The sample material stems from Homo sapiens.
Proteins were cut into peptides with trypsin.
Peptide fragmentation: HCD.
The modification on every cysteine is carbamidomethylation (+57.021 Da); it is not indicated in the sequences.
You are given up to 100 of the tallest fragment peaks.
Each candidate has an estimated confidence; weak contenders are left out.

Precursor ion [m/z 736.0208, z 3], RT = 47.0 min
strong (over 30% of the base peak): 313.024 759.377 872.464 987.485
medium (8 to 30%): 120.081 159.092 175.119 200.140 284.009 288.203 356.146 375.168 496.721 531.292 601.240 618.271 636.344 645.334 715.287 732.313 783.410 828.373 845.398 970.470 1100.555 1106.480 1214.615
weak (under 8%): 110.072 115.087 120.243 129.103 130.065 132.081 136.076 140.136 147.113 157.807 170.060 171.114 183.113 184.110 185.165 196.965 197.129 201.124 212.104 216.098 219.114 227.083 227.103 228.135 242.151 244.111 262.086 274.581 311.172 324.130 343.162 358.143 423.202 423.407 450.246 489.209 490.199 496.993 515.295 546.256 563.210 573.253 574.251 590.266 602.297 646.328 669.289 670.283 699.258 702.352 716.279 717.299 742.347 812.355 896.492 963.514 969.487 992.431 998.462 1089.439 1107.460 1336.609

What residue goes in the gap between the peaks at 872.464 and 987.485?
The peaks are 115.021 apart, matching aspartate (D) with residue mass 115.027.

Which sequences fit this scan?
WGPNYNLM[Oxidation]NIDINNNELR, probability 0.99

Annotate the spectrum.
mz,ion
987.485,y(8)
759.377,y(6)
872.464,y(7)
288.203,y(2)
828.373,b(7)-NH3
1214.615,y(10)
175.119,y(1)
601.240,b(5)-NH3
375.168,int. PNY
845.398,b(7)
970.470,y(8)-NH3
159.092,W immonium
645.334,y(5)
732.313,b(6)
618.271,b(5)
1100.555,y(9)
531.292,y(4)
1106.480,b(9)
715.287,b(6)-NH3
200.140,int. NL-CO
136.076,Y immonium
490.199,int. M[Oxidation]NID
262.086,int. M[Oxidation]N
742.347,y(6)-NH3
992.431,b(8)
489.209,int. PNYN
969.487,y(8)-H2O
228.135,int. NL
212.104,int. PN
343.162,int. NID
602.297,int. PNYNL
1089.439,b(9)-NH3
184.110,int. PN-CO
244.111,b(2)